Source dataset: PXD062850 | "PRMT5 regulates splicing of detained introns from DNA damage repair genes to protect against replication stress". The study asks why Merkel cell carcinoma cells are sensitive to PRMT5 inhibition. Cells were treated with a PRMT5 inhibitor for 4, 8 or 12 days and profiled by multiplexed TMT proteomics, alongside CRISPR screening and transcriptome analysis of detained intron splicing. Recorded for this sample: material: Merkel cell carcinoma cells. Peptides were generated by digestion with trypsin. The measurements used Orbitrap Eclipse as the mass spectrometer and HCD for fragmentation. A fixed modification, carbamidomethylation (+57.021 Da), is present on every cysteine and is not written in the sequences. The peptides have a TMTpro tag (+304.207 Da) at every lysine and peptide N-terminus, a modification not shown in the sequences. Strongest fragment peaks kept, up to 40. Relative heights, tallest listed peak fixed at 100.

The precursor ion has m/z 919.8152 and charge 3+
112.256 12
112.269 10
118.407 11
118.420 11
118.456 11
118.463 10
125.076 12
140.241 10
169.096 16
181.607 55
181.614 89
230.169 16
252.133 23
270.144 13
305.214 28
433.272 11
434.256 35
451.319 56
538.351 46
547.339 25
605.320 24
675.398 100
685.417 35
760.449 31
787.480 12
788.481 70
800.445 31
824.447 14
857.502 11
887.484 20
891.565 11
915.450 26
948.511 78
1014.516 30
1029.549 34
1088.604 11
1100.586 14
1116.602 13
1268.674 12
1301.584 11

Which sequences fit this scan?
ELQICPATAGSGPAATQDFSK (prob. 99%)

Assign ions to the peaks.
451.319 is y1, 538.351 is y2, 685.417 is y3, 800.445 is y4, 1029.549 is y6, 1100.586 is y7, 1268.674 is y9, 434.256 is b1, 547.339 is b2, 675.398 is b3, 788.481 is b4, 948.511 is b5, 1116.602 is b7, 1088.604 is a7, 169.096 is internal PA, 252.133 is internal PAT-H2O, 270.144 is internal PAT, 305.214 is whole tag

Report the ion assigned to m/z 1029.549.
The peak at m/z 1029.549 comes from y6, that is, the last 6 residues (TQDFSK), charge 1+.

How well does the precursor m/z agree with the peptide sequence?
Theoretical m/z = 919.8173, thus error = -2.3 ppm.